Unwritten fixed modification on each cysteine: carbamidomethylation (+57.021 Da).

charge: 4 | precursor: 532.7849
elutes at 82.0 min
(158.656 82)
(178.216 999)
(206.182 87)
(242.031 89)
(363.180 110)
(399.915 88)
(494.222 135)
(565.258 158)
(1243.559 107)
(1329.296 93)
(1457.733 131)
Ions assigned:
- 363.180: y3
- 494.222: y4
- 565.258: y5
What it could be:
#1 IRDPFIHEISK[GG]IAMGMR, 60%
Measured neutral mass: 2127.110 Da

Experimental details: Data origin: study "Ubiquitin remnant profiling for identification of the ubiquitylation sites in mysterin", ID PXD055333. Organism of origin: Homo sapiens. Recorded for this sample: strain: HEK293T; material: cells; genotype: mysterin RZ finger mutant (H4509A) overexpression; extract: K-ε-GG ubiquitin remnant peptide enrichment. Digested with trypsin. The measurements used Orbitrap Fusion Lumos as the mass spectrometer and HCD for fragmentation.